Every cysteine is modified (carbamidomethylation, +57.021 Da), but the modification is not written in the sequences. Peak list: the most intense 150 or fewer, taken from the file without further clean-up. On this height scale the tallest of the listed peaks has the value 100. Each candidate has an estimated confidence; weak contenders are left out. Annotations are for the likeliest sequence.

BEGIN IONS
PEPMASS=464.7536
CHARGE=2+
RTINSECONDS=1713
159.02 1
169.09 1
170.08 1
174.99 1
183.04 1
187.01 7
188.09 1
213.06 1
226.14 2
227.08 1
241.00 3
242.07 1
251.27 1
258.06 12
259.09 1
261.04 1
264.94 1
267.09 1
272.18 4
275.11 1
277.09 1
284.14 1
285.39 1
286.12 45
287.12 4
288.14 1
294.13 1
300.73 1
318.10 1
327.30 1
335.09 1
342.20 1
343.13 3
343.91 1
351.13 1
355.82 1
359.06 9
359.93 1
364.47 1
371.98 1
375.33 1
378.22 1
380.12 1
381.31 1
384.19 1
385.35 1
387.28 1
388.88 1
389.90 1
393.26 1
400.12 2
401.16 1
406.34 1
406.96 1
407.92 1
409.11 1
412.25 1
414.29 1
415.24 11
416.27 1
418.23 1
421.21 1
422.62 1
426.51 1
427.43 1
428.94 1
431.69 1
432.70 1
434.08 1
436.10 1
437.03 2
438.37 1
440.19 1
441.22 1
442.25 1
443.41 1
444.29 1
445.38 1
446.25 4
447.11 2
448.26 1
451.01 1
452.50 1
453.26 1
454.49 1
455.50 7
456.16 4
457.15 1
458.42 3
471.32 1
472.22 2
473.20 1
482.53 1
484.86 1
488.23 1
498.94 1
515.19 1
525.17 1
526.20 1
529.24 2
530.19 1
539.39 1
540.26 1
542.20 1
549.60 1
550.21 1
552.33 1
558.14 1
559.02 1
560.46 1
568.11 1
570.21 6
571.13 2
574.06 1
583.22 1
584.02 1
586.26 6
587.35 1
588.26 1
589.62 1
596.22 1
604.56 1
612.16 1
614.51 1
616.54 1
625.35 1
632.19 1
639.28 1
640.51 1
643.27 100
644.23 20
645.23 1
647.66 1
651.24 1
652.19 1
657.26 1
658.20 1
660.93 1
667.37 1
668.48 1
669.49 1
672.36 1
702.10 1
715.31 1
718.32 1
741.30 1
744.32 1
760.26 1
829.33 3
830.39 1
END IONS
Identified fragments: 258.06 -> a2; 272.18 -> y2; 286.12 -> b2; 343.13 -> b3; 359.06 -> y3; 359.93 -> y3 M+1; 415.24 -> y8(2+); 472.22 -> y4; 473.20 -> y4 M+1; 529.24 -> y5; 530.19 -> y5 M+1; 570.21 -> b6; 571.13 -> b6 M+1; 586.26 -> y6; 587.35 -> y6 M+1; 643.27 -> y7; 644.23 -> y7 M+1; 829.33 -> y8; 830.39 -> y8 M+1
Putative IDs:
- VWGGGLSPR, probability 0.99
Elemental formula: C42H65N13O11
Calculated monoisotopic mass: 927.4926 Da
Mass error: -0.0 ppm
Intensity explained: 69%

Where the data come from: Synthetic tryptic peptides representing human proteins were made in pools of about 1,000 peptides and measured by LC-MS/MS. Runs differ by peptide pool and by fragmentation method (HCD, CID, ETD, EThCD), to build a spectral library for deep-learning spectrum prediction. Recorded for this sample: run type: standard; material: synthetic tryptic peptide pool. Fragmentation by CID; spectra measured on Orbitrap Fusion ETD. Expect fragment mass errors of up to 0.5 m/z. Sample: chemically synthesised peptides.